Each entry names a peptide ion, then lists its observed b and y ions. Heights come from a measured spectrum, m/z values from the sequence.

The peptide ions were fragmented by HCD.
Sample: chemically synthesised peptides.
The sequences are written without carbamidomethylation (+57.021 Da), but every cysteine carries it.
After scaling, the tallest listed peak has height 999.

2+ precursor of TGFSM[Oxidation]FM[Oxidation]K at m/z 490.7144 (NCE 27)
147.113 131 y1
159.076 439 b2
294.148 75 y2
306.145 127 b3
338.146 42 y5(2+)
393.177 23 b4
411.680 448 y6(2+)
440.191 87 y7(2+)
441.217 155 y3
540.212 16 b5
588.252 169 y4
675.284 999 y5
687.281 27 b6
822.352 485 y6
834.316 23 b7
879.374 364 y7

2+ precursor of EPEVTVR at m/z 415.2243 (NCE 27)
175.119 203 y1
227.103 19 b2
237.655 5 y4(2+)
274.187 201 y2
350.703 135 y6(2+)
375.235 999 y3
474.303 300 y4
603.346 447 y5
700.399 12 y6

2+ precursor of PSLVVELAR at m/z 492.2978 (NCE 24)
175.119 46 y1
185.092 446 b2
246.156 45 y2
298.176 448 b3
359.240 88 y3
397.245 379 b4
400.255 11 y7(2+)
488.283 319 y4
496.313 107 b5
587.351 999 y5
625.356 40 b6
686.420 767 y6
738.440 13 b7
799.504 684 y7
886.536 658 y8

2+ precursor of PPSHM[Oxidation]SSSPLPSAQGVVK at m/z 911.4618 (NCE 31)
147.113 275 y1
246.181 587 y2
282.145 89 b3
402.271 544 y4
419.204 281 b4
530.330 97 y5
566.239 135 b5
601.367 97 y6
611.282 104 b12(2+)
739.341 826 b15(2+)
785.452 878 y8
788.875 238 b16(2+)
814.409 120 y16(2+)
838.409 91 b17(2+)
862.935 256 y17(2+)
995.588 369 y10
1037.472 999 b10
1256.684 145 y13

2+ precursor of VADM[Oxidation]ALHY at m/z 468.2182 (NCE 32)
171.113 307 b2
182.081 176 y1
286.140 79 b3
319.140 999 y2
325.652 22 y5(2+)
377.681 49 b7(2+)
383.165 36 y6(2+)
418.684 41 y7(2+)
432.224 182 y3
503.261 180 y4
650.297 191 y5
754.355 33 b7
765.324 439 y6
836.361 462 y7